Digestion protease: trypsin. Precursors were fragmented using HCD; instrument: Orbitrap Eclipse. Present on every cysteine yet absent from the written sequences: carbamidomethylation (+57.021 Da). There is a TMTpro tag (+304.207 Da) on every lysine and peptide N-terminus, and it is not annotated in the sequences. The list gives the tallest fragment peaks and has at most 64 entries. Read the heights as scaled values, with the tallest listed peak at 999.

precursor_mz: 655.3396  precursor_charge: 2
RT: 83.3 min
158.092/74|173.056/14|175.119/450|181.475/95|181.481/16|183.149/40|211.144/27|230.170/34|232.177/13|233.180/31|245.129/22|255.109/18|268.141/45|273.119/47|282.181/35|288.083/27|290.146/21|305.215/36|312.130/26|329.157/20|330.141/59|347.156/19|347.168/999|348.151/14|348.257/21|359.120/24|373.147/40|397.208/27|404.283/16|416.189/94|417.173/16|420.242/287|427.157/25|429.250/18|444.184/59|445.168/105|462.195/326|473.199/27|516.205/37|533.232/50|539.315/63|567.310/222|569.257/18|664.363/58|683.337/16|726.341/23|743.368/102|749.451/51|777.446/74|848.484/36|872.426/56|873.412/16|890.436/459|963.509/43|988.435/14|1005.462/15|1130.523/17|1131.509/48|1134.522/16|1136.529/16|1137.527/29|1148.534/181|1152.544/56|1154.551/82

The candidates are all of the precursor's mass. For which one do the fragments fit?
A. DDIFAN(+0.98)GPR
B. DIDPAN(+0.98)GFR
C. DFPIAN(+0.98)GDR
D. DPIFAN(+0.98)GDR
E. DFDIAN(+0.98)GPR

C
b and y ions with a match: 3 for A, 3 for B, 13 for C, 10 for D and 5 for E.

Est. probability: 99%
Marked peaks:
  175.119 y1
  290.146 y2
  347.168 y3
  462.195 y4
  533.232 y5
  743.368 y7
  890.436 y8
  420.242 b1
  567.310 b2
  664.363 b3
  777.446 b4
  848.484 b5
  963.509 b6
  158.092 y1-NH3
  273.119 y2-NH3
  329.157 y3-H2O
  330.141 y3-NH3
  444.184 y4-H2O
  445.168 y4-NH3
  516.205 y5-NH3
  726.341 y7-NH3
  872.426 y8-H2O
  873.412 y8-NH3
  539.315 a2
  749.451 a4
  173.056 N(+0.98)G internal
  183.149 PI-CO internal
  211.144 PI internal
  245.129 FP internal
  282.181 PIA internal
  288.083 N(+0.98)GD internal
  359.120 AN(+0.98)GD internal
  397.208 PIAN(+0.98) internal
  429.250 FPIA internal
  569.257 PIAN(+0.98)GD internal
  305.215 cleaved tag